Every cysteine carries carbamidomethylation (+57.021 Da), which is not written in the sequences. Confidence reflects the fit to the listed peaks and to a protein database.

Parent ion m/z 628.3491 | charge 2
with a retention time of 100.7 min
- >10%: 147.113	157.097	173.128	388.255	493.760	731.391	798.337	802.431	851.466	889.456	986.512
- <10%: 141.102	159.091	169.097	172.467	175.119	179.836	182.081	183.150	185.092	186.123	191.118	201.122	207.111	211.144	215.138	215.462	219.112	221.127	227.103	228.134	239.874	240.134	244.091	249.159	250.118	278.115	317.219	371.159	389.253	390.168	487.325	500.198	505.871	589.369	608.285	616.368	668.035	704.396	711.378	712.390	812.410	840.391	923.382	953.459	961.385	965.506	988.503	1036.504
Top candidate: GVIPSADEVAGLK
Match confidence: 99%
Could also be: none in contention
PTMs: none
Formula: C55H94N14O19
Precursor error: +1.3 ppm
Backbone bonds with an ion: 10 of 12
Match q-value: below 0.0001
Protein's organism: Bdellovibrio bacteriovorus
Assigned peaks: 147.113 [y1] | 157.097 [b2] | 183.150 [internal IP-CO] | 185.092 [internal PS] | 211.144 [internal IP] | 228.134 [internal VAG] | 317.219 [y3] | 388.255 [y4] | 487.325 [y5] | 493.760 [y10²⁺] | 500.198 [internal PSADE] | 616.368 [y6] | 731.391 [y7] | 802.431 [y8] | 889.456 [y9] | 986.512 [y10]

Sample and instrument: Sample conditions: organism: Bdellovibrio bacteriovorus; material: cells; extract: whole cell extract; method: Q Exactive, HCD, 120 min gradient. Protein cleavage by trypsin. The method of fragmentation was HCD.